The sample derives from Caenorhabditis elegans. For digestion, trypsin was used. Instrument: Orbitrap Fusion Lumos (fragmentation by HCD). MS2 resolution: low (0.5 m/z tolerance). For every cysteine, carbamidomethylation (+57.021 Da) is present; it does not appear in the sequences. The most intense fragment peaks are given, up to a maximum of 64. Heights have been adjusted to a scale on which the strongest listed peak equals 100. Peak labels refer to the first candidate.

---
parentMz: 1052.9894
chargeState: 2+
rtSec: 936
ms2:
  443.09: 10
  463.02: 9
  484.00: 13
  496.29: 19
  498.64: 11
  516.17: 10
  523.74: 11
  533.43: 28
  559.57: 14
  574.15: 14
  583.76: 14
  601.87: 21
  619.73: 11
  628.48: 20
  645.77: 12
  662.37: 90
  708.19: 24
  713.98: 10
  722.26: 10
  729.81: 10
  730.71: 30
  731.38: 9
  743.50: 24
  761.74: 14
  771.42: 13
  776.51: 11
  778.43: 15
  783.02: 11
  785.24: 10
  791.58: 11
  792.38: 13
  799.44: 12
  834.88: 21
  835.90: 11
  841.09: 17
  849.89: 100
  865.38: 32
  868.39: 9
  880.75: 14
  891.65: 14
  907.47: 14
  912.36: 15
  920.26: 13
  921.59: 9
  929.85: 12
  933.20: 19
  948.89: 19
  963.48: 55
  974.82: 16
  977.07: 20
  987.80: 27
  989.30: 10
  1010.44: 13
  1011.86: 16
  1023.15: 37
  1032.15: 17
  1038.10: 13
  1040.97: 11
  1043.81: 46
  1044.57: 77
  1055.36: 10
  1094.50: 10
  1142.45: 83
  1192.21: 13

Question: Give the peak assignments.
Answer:
533.43,y5
662.37,y6
791.58,b6
849.89,y15++
907.47,y16++
963.48,b8
1043.81,prec-H2O++
1094.50,b9
1142.45,y10

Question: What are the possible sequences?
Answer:
  YKDEVRGDMPHDEGTLSR: 99%

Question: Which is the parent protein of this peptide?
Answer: Calponin-like protein OV9M (clik-1, Q23050), residues 269 to 286.

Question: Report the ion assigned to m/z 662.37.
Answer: m/z 662.37 is labelled y6, which refers to the last 6 residues (EGTLSR), charge 1+.

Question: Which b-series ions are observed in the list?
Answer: b6, b8 and b9.